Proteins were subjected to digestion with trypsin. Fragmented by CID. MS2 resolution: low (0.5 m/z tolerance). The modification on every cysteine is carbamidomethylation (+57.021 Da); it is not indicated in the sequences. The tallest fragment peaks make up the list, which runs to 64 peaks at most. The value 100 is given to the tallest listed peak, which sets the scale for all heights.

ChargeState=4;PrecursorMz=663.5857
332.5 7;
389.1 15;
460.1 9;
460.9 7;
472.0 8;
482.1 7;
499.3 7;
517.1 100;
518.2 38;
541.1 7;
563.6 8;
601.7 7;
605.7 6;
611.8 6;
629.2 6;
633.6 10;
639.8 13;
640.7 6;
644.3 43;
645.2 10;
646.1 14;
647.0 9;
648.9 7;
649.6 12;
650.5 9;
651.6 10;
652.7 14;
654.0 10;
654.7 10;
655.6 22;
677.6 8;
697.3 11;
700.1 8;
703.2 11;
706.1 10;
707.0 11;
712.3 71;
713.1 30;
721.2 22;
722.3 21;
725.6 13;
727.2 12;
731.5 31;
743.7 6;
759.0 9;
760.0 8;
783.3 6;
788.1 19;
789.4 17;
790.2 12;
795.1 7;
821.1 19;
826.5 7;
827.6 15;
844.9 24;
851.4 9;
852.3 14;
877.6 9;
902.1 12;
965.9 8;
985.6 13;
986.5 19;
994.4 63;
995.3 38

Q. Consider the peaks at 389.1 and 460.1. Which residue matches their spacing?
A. The match is alanine (A): gap 71.0, residue mass 71.0.

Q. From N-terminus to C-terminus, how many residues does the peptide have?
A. It has 23 residues.

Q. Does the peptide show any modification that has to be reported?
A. Nope.

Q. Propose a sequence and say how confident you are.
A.
1) TALWYWMTNVHSVVNQGFGATIR (prob. 99%)

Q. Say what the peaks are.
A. 332.5 y6²⁺ | 389.1 y3 | 460.1 y4 | 472.0 b4 | 482.1 y9²⁺ | 517.1 y5 | 518.2 y5 iso1 | 703.2 y7-H2O | 721.2 y7 | 795.1 b13²⁺ | 844.9 b14²⁺ | 902.1 b15²⁺ | 965.9 b16²⁺ | 994.4 b17²⁺

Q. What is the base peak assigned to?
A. The annotation at m/z 517.1 is y5, which stands for the last 5 residues (GATIR), charge 1+.

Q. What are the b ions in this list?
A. b4, b13, b14, b15, b16 and b17.